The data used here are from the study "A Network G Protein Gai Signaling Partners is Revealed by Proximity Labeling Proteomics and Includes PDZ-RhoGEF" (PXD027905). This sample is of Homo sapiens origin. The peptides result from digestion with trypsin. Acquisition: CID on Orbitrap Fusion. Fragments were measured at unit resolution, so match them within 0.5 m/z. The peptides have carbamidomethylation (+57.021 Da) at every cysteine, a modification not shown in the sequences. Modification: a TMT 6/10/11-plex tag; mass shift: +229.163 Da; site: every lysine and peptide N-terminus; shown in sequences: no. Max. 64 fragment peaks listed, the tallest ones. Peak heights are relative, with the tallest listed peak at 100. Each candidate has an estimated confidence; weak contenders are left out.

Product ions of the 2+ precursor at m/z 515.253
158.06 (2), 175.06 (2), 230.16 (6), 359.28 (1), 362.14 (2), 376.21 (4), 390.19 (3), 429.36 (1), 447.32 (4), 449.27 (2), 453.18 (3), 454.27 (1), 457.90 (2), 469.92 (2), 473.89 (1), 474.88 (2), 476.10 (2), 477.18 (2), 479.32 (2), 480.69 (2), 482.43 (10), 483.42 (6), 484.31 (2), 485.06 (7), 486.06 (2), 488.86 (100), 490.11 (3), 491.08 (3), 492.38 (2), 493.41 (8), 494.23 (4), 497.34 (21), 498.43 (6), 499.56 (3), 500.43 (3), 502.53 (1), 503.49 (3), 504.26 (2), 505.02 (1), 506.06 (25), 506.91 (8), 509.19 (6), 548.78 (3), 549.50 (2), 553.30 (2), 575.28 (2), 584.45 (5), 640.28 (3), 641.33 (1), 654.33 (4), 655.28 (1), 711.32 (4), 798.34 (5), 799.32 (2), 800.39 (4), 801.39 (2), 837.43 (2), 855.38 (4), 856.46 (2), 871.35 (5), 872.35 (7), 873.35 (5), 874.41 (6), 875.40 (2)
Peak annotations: 175.06 (y1+); 376.21 (y4+); 640.28 (y6+); 390.19 (b1+); 654.33 (b3+); 711.32 (b4+); 798.34 (b5+); 855.38 (b6+); 506.06 (precursor-H2O++); 641.33 (y6+ isotope); 655.28 (b3+ isotope); 799.32 (b5+ isotope); 856.46 (b6+ isotope)
Rank 1: CYTGSGR
Certainty: almost certain, 99%
PTMs: only the fixed ones; Formula: C39[13C]4H69N12[15N]O14S; Intensity explained: 18%; Bonds covered: 5 of 6; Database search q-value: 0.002; Neutral mass: 1028.491 Da